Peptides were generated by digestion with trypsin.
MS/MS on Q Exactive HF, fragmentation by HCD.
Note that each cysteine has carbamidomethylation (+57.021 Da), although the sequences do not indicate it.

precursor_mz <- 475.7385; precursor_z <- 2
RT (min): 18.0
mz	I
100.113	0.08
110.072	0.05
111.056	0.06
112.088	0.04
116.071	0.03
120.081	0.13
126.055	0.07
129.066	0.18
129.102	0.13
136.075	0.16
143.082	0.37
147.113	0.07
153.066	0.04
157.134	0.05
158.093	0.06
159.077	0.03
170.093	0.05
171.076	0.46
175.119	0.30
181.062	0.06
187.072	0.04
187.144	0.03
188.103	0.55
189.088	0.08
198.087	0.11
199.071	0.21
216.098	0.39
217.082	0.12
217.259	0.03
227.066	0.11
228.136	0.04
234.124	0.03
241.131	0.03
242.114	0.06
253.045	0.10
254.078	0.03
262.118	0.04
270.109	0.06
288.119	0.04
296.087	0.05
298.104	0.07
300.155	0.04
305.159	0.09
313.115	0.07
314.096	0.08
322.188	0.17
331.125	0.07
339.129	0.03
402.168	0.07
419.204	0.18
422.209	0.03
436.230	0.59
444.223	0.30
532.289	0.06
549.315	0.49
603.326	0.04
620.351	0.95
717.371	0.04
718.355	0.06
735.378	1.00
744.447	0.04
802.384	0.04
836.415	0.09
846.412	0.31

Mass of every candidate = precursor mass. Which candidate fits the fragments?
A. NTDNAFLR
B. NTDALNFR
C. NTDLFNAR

Pick B, NTDALNFR. Matching b and y ions: 6 for A, 8 for B and 6 for C.

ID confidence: high
Fragment ions:
735.378 y6
620.351 y5
436.230 y3
188.103 a2
549.315 y4
216.098 b2
175.119 y1
199.071 b2-NH3
419.204 y3-NH3
322.188 y2
120.081 Imm-F
217.082 TD internal
198.087 b2-H2O
305.159 y2-NH3
314.096 b3-NH3
189.088 TD-CO internal
313.115 b3-H2O
331.125 b3
270.109 TDA-H2O internal
158.093 y1-NH3
718.355 y6-NH3
532.289 y4-NH3
228.136 LN internal
300.155 DAL internal
112.088 Imm-R-NH3
603.326 y5-NH3
717.371 y6-H2O
187.072 DA internal
288.119 TDA internal
262.118 NF internal
159.077 DA-CO internal
234.124 NF-CO internal